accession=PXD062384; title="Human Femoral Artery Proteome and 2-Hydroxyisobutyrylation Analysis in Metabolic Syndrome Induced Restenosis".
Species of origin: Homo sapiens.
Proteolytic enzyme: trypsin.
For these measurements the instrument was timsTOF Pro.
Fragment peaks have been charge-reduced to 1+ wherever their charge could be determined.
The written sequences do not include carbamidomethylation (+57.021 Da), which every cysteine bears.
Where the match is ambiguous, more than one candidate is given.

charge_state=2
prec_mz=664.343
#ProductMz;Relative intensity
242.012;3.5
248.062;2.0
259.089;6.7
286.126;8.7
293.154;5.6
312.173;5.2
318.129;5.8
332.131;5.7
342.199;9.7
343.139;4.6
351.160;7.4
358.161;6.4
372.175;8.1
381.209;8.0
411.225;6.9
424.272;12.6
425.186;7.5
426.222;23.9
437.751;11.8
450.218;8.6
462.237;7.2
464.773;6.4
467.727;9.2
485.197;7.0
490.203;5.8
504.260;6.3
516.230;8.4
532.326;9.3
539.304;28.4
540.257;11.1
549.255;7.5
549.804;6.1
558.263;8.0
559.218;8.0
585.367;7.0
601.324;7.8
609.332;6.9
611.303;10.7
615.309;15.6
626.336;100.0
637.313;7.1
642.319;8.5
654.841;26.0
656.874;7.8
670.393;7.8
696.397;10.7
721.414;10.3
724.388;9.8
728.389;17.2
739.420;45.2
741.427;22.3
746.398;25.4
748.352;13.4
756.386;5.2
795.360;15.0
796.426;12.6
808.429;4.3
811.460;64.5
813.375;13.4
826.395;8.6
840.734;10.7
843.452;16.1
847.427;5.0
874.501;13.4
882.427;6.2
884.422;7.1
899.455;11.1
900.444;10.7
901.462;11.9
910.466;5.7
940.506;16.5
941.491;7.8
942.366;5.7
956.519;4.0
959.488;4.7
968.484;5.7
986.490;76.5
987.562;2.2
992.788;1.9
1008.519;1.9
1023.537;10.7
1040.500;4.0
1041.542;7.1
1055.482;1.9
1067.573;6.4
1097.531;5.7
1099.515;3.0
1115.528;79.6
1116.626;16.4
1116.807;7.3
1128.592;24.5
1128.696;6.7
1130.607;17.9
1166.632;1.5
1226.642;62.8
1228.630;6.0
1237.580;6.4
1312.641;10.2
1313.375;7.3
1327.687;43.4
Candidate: VLESCLSLGGHR
P(correct): 0.99
Calculated mass: 1326.6714 Da; Share of listed intensity explained: 37%; Bonds covered: 10 of 11; Source protein: WD repeat-containing protein 91 (WDR91, A4D1P6); Residues: 700-711; Organism: Homo sapiens; Precursor neutral mass: 1326.671 Da; Order taken from the database: H11-R12
Annotation: 312.173 y2 | 342.199 b3 | 411.225 b4-H2O | 426.222 y4 | 539.304 y5 | 549.255 y10-H2O²⁺ | 558.263 y10²⁺ | 626.336 y6 | 721.414 y7-H2O | 739.420 y7 | 882.427 y8-NH3 | 899.455 y8 | 941.491 b9-H2O | 959.488 b9 | 968.484 y9-H2O | 986.490 y9 | 1097.531 y10-H2O | 1115.528 y10 | 1228.630 y11 | 1327.687 prec